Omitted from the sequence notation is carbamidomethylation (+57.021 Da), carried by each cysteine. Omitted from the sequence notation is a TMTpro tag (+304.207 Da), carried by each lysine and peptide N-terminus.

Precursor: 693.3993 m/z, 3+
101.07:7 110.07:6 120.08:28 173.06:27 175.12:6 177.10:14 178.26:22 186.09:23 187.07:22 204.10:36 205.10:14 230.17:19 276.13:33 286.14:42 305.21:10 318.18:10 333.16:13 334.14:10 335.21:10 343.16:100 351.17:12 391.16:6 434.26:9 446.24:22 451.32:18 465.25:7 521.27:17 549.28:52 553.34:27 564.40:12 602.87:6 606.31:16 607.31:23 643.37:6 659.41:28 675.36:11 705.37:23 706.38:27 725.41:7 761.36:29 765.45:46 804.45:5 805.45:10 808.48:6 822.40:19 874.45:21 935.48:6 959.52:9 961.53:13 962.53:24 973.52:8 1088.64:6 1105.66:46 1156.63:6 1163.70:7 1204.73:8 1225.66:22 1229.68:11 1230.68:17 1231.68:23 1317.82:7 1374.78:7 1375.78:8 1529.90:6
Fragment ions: 175.12 is y1 | 305.21 is whole tag | 434.26 is b1 | 549.28 is b2 | 553.34 is y7^2+ | 602.87 is y8^2+ | 659.41 is y9^2+ | 761.36 is b4 | 765.45 is y11^2+ | 874.45 is b5 | 973.52 is b6 | 1088.64 is y7-NH3 | 1105.66 is y7 | 1204.73 is y8 | 1317.82 is y9 | 1529.90 is y11
ID: EDPN(deam)LVPSISNKR [98%]
Modifications: deamidation on N4 | Cleavages seen: 6 of 12 | Measured neutral mass: 2077.176 Da

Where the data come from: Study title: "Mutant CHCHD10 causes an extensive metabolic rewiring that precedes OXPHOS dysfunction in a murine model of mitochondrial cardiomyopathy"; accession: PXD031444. The analysed material came from Mus musculus. Sample conditions: material: heart. The proteins had been digested by trypsin. Setup: Orbitrap Fusion Lumos, HCD.